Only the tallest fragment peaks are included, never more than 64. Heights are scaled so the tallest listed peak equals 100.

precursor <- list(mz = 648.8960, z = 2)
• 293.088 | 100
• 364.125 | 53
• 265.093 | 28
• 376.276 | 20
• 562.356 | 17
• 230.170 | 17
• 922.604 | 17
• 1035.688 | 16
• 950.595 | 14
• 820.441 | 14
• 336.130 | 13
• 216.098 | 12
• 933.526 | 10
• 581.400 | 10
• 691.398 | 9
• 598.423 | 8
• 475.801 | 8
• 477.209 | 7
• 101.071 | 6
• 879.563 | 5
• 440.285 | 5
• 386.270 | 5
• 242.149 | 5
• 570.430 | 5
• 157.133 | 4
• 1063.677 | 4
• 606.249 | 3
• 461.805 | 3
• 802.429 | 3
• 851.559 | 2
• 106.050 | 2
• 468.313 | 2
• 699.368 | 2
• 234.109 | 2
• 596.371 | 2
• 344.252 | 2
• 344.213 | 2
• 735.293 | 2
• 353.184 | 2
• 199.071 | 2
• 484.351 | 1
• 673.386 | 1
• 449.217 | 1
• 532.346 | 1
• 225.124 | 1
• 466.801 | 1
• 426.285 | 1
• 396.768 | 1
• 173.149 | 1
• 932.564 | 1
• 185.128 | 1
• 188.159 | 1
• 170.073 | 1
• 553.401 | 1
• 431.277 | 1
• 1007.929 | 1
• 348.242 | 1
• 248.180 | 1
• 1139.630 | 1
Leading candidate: (tmt)-RVLPPSALQS
P(correct): 0.99
Also possible: n/a
Calculated monoisotopic mass: 1295.7764 Da
Bond coverage: 7 of 9
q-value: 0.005
Source protein: Aurora kinase B (AURKB, Q96GD4)
Residues: 333-342
Species: Homo sapiens
Observed mass: 1295.777 Da
Fragment ions: 101.071 = imm. Q, 106.050 = y1, 216.098 = y2-H2O, 230.170 = cleaved tag, 234.109 = y2, 386.270 = b1, 396.768 = b5²⁺, 431.277 = b6-H2O²⁺, 440.285 = b6²⁺, 466.801 = b7-H2O²⁺, 468.313 = b2-NH3, 475.801 = b7²⁺, 532.346 = b8²⁺, 570.430 = a3, 581.400 = b3-NH3, 596.371 = b9²⁺, 598.423 = b3, 699.368 = y7, 879.563 = b6, 922.604 = a7, 950.595 = b7, 1035.688 = a8, 1063.677 = b8

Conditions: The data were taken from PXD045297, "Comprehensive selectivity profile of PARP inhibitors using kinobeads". Taxon: Homo sapiens. Conditions of this sample: material: lysate mix of HEK293, K-562, HepG2 cells and placenta; method: kinobeads pull-down, TMT labelled. Digestion enzyme: trypsin.